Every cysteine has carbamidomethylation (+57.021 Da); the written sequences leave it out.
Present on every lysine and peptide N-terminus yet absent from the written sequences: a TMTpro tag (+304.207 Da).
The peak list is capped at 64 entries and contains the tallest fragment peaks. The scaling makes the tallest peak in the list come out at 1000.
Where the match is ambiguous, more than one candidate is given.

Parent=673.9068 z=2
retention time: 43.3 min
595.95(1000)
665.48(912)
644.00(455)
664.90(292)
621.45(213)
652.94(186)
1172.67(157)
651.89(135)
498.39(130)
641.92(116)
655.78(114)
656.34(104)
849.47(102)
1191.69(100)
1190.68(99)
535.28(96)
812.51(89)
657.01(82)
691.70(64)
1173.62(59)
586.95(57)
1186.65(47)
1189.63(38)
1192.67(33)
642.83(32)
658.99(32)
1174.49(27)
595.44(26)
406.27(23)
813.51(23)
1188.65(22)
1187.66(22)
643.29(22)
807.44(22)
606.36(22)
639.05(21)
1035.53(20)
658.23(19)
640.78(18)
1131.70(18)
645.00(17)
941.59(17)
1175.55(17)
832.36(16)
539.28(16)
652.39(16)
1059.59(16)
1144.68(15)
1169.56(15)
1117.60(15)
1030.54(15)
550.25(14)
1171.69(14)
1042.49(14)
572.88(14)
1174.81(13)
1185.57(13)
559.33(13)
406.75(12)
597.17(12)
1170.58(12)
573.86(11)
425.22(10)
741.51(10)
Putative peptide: TEASRPILR
Assignment confidence: 99%
Modifications: only the fixed ones
Calculated mass: 1345.8002 Da
Mass error: -0.9 ppm
Backbone bonds with an ion: 5 of 8
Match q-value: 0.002
Protein match: Dimethylglycine oxidase (KY5_1140, A0A291Q3R3)
Organism: Streptomyces formicae
Observed mass: 1345.799 Da
Order not shown by the fragments: S4-R5, P6-L8
Assignments: 498.39: y4+ | 812.51: y7+ | 406.27: b1+ | 535.28: b2+ | 606.36: b3+ | 849.47: b5+ | 1172.67: b8+ | 586.95: b8++ | 664.90: prec-H2O++ | 813.51: y7+ isotope | 1173.62: b8+ isotope

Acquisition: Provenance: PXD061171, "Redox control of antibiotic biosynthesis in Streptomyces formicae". Taxonomy: Streptomyces formicae. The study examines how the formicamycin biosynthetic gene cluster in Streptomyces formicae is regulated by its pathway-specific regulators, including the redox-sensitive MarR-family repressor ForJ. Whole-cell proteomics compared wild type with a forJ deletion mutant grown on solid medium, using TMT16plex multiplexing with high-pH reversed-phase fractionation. Experimental condition: material: whole-cell biomass; medium: SFM agar; time: 5 days growth. Proteins were proteolysed with trypsin. Precursors were fragmented using CID; instrument: Orbitrap Eclipse. Expect fragment mass errors of up to 0.5 m/z.